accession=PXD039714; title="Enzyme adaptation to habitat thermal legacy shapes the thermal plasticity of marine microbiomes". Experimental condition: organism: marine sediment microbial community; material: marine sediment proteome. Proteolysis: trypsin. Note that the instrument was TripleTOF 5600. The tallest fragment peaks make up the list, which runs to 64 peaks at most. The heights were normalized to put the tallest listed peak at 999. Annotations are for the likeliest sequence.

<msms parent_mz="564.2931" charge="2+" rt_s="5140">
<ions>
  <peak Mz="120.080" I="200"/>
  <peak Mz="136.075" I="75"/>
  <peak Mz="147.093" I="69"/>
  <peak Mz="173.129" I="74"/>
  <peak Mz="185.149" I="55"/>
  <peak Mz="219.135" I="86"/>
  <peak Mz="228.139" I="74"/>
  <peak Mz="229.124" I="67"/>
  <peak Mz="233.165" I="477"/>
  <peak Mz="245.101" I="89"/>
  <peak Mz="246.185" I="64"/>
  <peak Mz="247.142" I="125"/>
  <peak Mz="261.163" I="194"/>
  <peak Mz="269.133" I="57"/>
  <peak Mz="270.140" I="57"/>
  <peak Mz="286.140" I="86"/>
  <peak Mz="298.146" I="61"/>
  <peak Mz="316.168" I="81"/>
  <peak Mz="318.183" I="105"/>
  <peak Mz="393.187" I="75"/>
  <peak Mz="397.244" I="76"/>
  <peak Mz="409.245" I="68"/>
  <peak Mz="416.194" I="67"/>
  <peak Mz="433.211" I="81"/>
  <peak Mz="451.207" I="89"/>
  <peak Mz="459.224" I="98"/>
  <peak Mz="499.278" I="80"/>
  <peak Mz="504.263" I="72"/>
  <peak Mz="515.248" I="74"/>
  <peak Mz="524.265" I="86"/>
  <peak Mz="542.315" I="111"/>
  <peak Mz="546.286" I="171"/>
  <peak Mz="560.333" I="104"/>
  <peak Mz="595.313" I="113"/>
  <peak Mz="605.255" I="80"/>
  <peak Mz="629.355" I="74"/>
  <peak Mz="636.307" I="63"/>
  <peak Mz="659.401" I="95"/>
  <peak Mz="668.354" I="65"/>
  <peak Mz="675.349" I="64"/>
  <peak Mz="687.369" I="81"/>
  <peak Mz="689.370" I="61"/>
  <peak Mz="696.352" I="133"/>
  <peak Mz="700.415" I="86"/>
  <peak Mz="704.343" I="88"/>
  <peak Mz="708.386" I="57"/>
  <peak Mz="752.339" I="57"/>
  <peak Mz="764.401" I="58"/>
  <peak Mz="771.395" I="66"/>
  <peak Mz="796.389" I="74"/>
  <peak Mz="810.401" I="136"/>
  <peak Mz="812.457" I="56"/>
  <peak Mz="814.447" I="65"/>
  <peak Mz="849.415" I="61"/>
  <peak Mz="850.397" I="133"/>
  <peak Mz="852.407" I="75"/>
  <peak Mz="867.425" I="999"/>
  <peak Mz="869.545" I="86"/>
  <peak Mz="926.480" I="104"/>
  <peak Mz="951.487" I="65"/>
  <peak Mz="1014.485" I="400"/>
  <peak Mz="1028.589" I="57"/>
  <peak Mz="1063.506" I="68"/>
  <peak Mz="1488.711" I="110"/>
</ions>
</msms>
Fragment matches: y2 +VK (246.185), y3 +Y (409.245), y4 +D (524.265), y5 +A (595.313), y6 +T (696.352), y7 +N (810.401), y8 +G (867.425), y9 +F (1014.485), b2 +LF (261.163), b3 +G (318.183), y8-H2O (849.415), y8-NH3 (850.397), a2 (233.165), immonium F (120.080), immonium Y (136.075)
Leading candidate: LFGNTADYVK
Confidence: 0.99
Formula: C52H78N12O16
Theoretical neutral mass: 1126.5659 Da
Precursor mass error: +5.1 ppm
Backbone bonds with an ion: 8 of 9
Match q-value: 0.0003
Measured neutral mass: 1126.572 Da
Order not shown by the fragments: V9-K10